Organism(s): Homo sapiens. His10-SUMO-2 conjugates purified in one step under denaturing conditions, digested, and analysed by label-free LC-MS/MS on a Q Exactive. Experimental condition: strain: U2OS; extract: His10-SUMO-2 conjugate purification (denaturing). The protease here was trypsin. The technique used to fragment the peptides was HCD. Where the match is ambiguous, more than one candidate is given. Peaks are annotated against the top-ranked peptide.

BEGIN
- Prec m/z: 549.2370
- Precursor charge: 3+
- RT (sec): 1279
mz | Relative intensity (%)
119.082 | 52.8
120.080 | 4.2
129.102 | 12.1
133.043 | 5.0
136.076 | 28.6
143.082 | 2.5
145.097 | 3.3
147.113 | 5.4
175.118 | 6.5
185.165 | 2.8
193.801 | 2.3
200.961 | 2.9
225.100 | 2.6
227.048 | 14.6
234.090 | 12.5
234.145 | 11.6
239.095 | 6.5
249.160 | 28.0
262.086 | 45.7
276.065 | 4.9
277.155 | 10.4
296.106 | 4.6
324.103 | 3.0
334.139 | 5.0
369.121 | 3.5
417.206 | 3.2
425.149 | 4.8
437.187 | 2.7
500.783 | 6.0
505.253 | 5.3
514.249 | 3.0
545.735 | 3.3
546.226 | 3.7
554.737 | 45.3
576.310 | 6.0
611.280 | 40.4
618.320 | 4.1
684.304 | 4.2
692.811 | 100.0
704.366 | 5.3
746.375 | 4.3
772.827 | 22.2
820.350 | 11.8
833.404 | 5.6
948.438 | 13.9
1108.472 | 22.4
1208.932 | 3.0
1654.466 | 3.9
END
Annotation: 129.102 (y1-H2O), 133.043 (imm C(cam)), 136.076 (imm Y), 147.113 (y1), 234.090 (a2), 234.145 (y2), 249.160 (YI-CO internal), 262.086 (b2), 276.065 (C[Carbamidomethyl]D internal), 277.155 (YI internal), 296.106 (C[Carbamidomethyl]Y-CO internal), 324.103 (C[Carbamidomethyl]Y internal), 417.206 (y7++), 425.149 (b3), 437.187 (C[Carbamidomethyl]YI internal), 545.735 (y9-H2O++), 546.226 (y9-NH3++), 554.737 (y9++), 576.310 (y5), 611.280 (y10++), 684.304 (y11-NH3++), 692.811 (y11++), 704.366 (y6), 772.827 (y12++), 833.404 (y7), 948.438 (y8), 1108.472 (y9)
Ranked matches:
1. TC[Carbamidomethyl]YIC[Carbamidomethyl]DEQGRESK [99%]
Modified residues: carbamidomethylation on C2 and carbamidomethylation on C5; Precursor error: +1.2 ppm; Protein match: Protein AF-10 (MLLT10, P55197)